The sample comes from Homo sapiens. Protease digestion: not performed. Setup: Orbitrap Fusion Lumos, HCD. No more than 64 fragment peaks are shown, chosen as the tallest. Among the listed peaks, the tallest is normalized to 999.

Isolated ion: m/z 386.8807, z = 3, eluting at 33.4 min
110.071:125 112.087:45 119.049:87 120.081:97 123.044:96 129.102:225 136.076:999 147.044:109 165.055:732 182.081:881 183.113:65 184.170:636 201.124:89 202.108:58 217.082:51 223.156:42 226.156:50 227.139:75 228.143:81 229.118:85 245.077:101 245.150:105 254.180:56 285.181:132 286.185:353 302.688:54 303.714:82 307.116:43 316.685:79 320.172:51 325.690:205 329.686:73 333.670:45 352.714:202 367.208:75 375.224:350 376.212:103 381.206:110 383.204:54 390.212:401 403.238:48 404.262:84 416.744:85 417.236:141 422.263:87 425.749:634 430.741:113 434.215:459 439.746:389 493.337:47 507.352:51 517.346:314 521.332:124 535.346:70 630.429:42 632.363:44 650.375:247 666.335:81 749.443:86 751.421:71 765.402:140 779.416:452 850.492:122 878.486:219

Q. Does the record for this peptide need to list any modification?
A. Nope.

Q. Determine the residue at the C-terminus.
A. Tyrosine, symbol Y.

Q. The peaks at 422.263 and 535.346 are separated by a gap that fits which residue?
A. The gap comes to 113.083. The residue that fits is leucine or isoleucine (L/I), residue mass 113.084.

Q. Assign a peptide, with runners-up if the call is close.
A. RKHIDEVVY (very high)

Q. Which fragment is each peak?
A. y1 (182.081); b3 (422.263); b4 (535.346); b5 (650.375); b5++ (325.690); b6 (779.416); b6++ (390.212); b7 (878.486); b7++ (439.746); b5-H2O (632.363); b5-H2O++ (316.685); b7-H2O++ (430.741); a4 (507.352); a6 (751.421); a7 (850.492); precursor-NH3+++ (381.206); immonium H (110.071); immonium R-NH3 (112.087); immonium Y (136.076)

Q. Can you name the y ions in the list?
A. y1.